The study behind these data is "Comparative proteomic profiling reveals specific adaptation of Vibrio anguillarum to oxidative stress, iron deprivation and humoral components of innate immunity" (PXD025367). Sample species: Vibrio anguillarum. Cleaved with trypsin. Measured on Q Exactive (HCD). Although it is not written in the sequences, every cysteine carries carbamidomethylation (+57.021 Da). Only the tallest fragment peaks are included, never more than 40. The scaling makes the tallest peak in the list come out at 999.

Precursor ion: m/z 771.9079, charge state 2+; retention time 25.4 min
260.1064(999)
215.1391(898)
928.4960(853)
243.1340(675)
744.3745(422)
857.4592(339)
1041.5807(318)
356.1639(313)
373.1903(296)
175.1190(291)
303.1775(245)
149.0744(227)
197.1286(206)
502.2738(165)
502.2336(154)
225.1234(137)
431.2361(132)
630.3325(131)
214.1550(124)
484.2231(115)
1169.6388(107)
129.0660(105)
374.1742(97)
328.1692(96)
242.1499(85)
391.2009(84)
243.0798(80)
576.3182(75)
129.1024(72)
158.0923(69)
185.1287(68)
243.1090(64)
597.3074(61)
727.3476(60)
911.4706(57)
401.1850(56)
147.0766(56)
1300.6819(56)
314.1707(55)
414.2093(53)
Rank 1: EIMQIALNQAQGAR [very strong]
Formula: C64H111N21O21S
Mass error: +1.8 ppm
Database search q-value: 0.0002
Peak annotations: 260.1064 [int. MQ] | 215.1391 [a2] | 928.4960 [y9] | 243.1340 [b2] | 744.3745 [y7] | 857.4592 [y8] | 1041.5807 [y10] | 356.1639 [b3-H2O] | 373.1903 [int. IMQ] | 175.1190 [y1] | 303.1775 [y3] | 502.2738 [y5] | 502.2336 [b4] | 225.1234 [b2-H2O] | 431.2361 [y4] | 630.3325 [y6] | 214.1550 [int. QI-CO] | 484.2231 [b4-H2O] | 1169.6388 [y11] | 129.0660 [int. GA] | 374.1742 [b3] | 242.1499 [int. QI] | 158.0923 [y1-NH3] | 185.1287 [int. IA] | 243.1090 [int. NQ] | 597.3074 [b5-H2O] | 727.3476 [y7-NH3] | 911.4706 [y9-NH3] | 1300.6819 [y12] | 414.2093 [y4-NH3]